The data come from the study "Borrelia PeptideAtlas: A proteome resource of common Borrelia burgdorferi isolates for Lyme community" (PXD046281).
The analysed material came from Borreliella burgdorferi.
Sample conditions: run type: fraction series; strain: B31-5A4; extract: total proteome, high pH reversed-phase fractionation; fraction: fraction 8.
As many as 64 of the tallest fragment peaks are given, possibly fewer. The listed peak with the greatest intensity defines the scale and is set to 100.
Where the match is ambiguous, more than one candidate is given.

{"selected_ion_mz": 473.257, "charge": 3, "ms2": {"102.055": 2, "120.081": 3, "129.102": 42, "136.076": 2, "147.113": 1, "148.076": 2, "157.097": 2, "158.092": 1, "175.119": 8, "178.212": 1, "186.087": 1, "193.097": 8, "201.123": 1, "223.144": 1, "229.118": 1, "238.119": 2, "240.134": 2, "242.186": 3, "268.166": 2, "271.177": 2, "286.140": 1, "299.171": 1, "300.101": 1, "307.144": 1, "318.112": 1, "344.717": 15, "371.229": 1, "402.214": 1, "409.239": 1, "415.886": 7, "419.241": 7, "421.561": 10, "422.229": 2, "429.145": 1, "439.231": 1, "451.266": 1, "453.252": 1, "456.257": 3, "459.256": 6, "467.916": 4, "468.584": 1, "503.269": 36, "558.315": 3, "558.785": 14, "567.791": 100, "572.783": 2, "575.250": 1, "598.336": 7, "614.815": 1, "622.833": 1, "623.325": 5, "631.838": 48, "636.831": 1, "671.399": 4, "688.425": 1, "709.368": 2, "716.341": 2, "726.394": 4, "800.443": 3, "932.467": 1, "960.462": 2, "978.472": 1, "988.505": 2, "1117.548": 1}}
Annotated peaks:
ion	m/z
imm. E	102.055
imm. F	120.081
y1-NH3	158.092
y1	175.119
internal-EGM-H2O	300.101
internal-EGM	318.112
y5 2+	344.717
y3-NH3	402.214
y6 2+	409.239
y3	419.241
y10 3+	421.561
y8 2+	503.269
y4-NH3	558.315
y9-H2O 2+	558.785
y9 2+	567.791
y10-H2O 2+	622.833
y10-NH3 2+	623.325
y10 2+	631.838
y5-NH3	671.399
y5	688.425
y6-NH3	800.443
y8-NH3	988.505
y9-NH3	1117.548
Match: [Acetyl]-LKEGMELRPFR
Estimated probability: 99%
Molecular formula: C63H104N18O17S
Monoisotopic mass: 1416.7548 Da
Intensity explained: 67%
Measured neutral mass: 1416.749 Da
Residues the ladder does not order: G4-M5, L7-R8, P9-F10